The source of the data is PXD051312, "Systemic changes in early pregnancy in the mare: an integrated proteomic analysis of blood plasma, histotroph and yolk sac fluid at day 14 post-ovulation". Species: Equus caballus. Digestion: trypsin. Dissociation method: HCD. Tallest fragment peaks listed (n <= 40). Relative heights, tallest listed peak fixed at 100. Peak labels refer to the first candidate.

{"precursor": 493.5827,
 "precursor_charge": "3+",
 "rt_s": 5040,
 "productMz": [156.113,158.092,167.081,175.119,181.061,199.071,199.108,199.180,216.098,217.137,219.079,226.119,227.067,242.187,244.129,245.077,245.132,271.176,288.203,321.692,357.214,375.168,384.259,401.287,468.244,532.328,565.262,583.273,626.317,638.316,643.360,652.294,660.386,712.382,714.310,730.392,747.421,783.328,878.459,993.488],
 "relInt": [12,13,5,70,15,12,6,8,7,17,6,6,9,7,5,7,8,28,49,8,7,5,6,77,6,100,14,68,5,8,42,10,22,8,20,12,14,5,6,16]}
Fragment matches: 175.12 -> y1, 288.20 -> y2, 401.29 -> y3, 532.33 -> y4, 660.39 -> y5, 747.42 -> y6, 878.46 -> y7, 993.49 -> y8, 245.08 -> b2, 158.09 -> y1-NH3, 271.18 -> y2-NH3, 384.26 -> y3-NH3, 643.36 -> y5-NH3, 730.39 -> y6-NH3, 227.07 -> b2-H2O, 468.24 -> b4-H2O, 583.27 -> b5-H2O, 714.31 -> b6-H2O, 216.10 -> internal SQ, 217.14 -> internal MI-CO, 219.08 -> internal MS, 242.19 -> internal LK, 244.13 -> internal KD, 245.13 -> internal MI, 357.21 -> internal DLK, 375.17 -> internal KDM
Sequences that fit:
1) EDLKDMSQMILR, 99%
Mods: none | Elemental formula: C61H107N17O21S2 | Backbone bonds with an ion: 9 of 11 | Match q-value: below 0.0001 | Species: Equus caballus | Observed mass: 1477.726 Da | Residues the ladder does not order: E1-D2, L3-K4